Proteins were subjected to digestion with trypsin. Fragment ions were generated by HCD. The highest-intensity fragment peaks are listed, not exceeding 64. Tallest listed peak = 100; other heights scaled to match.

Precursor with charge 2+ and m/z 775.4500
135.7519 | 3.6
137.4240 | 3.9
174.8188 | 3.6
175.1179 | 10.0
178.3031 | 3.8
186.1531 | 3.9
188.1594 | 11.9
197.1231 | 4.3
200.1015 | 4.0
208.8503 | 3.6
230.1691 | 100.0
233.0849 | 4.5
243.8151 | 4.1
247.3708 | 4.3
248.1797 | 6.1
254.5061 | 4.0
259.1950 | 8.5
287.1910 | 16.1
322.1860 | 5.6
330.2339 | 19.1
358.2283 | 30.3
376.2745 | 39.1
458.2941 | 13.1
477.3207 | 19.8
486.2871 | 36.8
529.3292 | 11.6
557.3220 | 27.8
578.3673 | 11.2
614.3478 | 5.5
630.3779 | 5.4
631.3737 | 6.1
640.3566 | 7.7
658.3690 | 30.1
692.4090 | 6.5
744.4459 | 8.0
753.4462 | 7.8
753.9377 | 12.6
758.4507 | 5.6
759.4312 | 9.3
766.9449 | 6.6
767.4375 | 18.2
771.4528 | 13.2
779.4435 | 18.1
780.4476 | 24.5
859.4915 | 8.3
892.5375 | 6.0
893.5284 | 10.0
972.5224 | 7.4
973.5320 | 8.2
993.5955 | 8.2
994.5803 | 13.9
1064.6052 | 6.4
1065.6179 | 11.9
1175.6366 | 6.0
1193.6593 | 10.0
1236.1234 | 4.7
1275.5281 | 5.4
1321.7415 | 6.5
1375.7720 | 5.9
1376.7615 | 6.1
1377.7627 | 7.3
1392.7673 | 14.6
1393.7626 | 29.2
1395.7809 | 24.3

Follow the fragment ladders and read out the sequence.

The neutral mass is 1548.885 Da for the 2+ precursor at m/z 775.4500.

Starting from water plus a proton (19.018), the y series reads from the C-terminus:
y1 376.2745: +357.2567 = K(+229.16)
y2 477.3207: +101.0462 = T
y3 578.3673: +101.0466 = T
y4 692.4090: +114.0417 = N
y5 779.4435: +87.0345 = S
y6 892.5375: +113.0940 = L/I
y8 1064.6052: +172.0677 = a gap consistent with A + T, or D + G
Remainder from the last y ion to MH+: 485.29 = perhaps Q + Q, after taking off the terminal +229.16

Here is the b series, read from the N-terminus and starting from a proton (1.007):
b1 287.1910: +286.1837 = G with the terminal +229.16
b2 358.2283: +71.0373 = A
b3 486.2871: +128.0588 = Q
b4 557.3220: +71.0349 = A
b5 658.3690: +101.0470 = T
b6 771.4528: +113.0838 = L/I
b8 972.5224: +201.0696 = a gap consistent with N + S
Final b -> MH+ less water: 559.36 = a gap, left open

The assignment is [TMT6plex]-GAQATLSNTTK[TMT6plex], and calculation gives its mass as 1548.888 Da. The mass differences alone cannot distinguish L from I.

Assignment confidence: very high, 99%
Fragment annotation:
200.1015,int. AQ
230.1691,tag ion
259.1950,a1
287.1910,b1
330.2339,a2
358.2283,b2
376.2745,y1
458.2941,a3
477.3207,y2
486.2871,b3
529.3292,a4
557.3220,b4
578.3673,y3
630.3779,a5
640.3566,b5-H2O
658.3690,b5
692.4090,y4
753.4462,b6-H2O
766.9449,parent-NH3++
771.4528,b6
779.4435,y5
892.5375,y6
972.5224,b8
973.5320,b8 isotope
1064.6052,y8
1175.6366,y9-NH3